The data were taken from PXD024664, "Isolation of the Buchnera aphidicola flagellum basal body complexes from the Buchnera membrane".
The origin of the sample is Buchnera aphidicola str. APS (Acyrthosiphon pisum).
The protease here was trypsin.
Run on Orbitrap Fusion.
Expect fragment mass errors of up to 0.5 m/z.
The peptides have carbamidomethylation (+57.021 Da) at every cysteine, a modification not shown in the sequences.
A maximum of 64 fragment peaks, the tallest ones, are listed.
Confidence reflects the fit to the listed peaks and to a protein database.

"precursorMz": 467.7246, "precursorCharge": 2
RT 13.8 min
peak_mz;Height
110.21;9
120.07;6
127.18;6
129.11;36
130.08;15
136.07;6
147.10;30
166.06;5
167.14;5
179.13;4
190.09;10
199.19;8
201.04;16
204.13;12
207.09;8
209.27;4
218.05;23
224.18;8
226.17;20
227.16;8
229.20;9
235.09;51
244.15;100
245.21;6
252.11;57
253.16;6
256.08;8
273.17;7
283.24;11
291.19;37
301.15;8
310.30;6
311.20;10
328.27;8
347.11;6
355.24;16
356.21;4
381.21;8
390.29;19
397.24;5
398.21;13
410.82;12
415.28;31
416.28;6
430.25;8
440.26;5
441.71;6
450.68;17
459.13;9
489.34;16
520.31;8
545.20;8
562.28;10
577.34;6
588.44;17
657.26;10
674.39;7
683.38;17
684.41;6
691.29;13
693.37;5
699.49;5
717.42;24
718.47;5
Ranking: {"NHYFEPK": 0.99}
Modifications: none | Chemical formula: C44H59N11O12 | Calculated monoisotopic mass: 933.4345 Da | Matched intensity: 53% | Cleavages seen: 6 of 6 | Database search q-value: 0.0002 | From protein: Dihydrolipoyl dehydrogenase (lpdA, P57303) | Location: 339-345
Labelled peaks: 110.21 [imm H] | 120.07 [imm F] | 129.11 [y(1)-H2O] | 136.07 [imm Y] | 147.10 [y(1)] | 224.18 [a(2)] | 226.17 [y(2)-H2O] | 235.09 [b(2)-NH3] | 244.15 [y(2)] | 252.11 [b(2)] | 355.24 [y(3)-H2O] | 397.24 [b(3)-H2O] | 398.21 [b(3)-NH3] | 410.82 [y(6) 2+] | 415.28 [b(3)] | 416.28 [b(3) M+1] | 520.31 [y(4)] | 545.20 [b(4)-NH3] | 562.28 [b(4)] | 683.38 [y(5)] | 684.41 [y(5) M+1] | 691.29 [b(5)]